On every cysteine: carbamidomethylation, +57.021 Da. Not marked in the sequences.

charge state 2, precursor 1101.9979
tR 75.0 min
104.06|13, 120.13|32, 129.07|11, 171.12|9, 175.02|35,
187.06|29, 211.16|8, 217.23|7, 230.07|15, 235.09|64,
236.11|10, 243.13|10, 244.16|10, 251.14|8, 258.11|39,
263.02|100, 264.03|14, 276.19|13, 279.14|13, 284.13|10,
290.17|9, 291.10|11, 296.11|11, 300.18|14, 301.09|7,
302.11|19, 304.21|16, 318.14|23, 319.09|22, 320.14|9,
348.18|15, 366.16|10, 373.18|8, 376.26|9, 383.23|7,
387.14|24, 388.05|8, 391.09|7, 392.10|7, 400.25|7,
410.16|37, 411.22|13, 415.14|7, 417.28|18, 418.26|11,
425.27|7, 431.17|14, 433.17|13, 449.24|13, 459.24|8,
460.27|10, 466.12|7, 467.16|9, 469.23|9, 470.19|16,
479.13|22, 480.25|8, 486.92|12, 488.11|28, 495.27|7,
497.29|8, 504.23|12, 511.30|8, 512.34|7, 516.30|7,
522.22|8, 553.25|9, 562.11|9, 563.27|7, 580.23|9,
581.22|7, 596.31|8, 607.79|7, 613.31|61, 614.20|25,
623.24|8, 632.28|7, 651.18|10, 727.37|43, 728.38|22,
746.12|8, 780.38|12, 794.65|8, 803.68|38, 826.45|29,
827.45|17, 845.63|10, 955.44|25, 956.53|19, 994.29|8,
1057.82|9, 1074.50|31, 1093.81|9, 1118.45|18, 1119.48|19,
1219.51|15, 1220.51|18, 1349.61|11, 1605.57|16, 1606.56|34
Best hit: MMFSTPCETYEVNPVLER
Posterior probability: 0.99
Molecular formula: C95H147N23O31S3 | Monoisotopic mass: 2201.9795 Da | Mass error: +0.8 ppm | Observed mass: 2201.981 Da | Termini: one end was not made by the enzyme | Stretches of unproven order: P6-E8
Assignments:
263.02 b2
235.09 a2
613.31 y5
727.37 y6
803.68 y13^2+
410.16 b3
175.02 y1
120.13 imm. F
826.45 y7
614.20 y5 isotope
955.44 y8
728.38 y6 isotope
479.13 b4-18
956.53 y8 isotope
1118.45 y9
417.28 y3
827.45 y7 isotope
1605.57 y13
304.21 y2
1219.51 y10
411.22 b3 isotope
580.23 b5-18
469.23 a4
480.25 b4-18 isotope
596.31 y5-17
497.29 b4
516.30 y4
400.25 y3-17

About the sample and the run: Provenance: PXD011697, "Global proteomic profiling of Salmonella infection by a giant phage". The sample was prepared from Salmonella phage SPN3US. Conditions of this sample: material: cells; medium: M9CA medium with glucose. The proteins were cleaved with trypsin. Instrument | Orbitrap Fusion Lumos. Fragments were measured at unit resolution, so match them within 0.5 m/z.